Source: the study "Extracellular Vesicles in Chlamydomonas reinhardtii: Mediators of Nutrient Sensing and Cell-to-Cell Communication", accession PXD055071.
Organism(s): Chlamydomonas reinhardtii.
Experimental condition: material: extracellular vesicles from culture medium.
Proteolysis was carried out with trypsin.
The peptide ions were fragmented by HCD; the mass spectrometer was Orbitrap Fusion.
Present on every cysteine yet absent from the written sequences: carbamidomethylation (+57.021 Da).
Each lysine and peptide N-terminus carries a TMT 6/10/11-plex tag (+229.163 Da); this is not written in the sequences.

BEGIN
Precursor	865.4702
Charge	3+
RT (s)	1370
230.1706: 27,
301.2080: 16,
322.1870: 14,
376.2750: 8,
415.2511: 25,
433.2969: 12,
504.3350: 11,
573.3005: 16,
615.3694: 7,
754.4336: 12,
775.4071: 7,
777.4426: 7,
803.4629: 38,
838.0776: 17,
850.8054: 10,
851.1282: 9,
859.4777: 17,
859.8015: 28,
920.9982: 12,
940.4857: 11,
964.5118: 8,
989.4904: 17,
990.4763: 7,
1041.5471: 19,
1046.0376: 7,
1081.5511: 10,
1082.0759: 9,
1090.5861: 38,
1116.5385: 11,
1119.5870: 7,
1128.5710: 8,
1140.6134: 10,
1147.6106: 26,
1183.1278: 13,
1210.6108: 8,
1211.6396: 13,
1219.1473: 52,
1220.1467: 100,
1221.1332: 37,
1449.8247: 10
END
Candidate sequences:
  ANPSFQDRPLVVTGESYAGK: high, 99%
Mass error: -0.7 ppm; Share of listed intensity explained: 56%; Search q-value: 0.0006; Protein's organism: Chlamydomonas reinhardtii; Order not shown by the fragments: P3-D7, P9-V11, G14-E15
Labelled peaks:
mz,ion
376.2750,y1
433.2969,y2
504.3350,y3
754.4336,y5
940.4857,y7
1041.5471,y8
1140.6134,y9
1449.8247,y12
803.4629,y13(2+)
1090.5861,y18(2+)
1147.6106,y19(2+)
301.2080,b1
415.2511,b2
989.4904,b7
573.3005,b8(2+)
777.4426,b12(2+)
920.9982,b15(2+)
964.5118,b16(2+)
1046.0376,b17(2+)
1081.5511,b18(2+)
1082.0759,y18-NH3(2+)
1128.5710,b8-NH3
859.4777,precursor-H2O(3+)
859.8015,precursor-NH3(3+)
230.1706,intact tag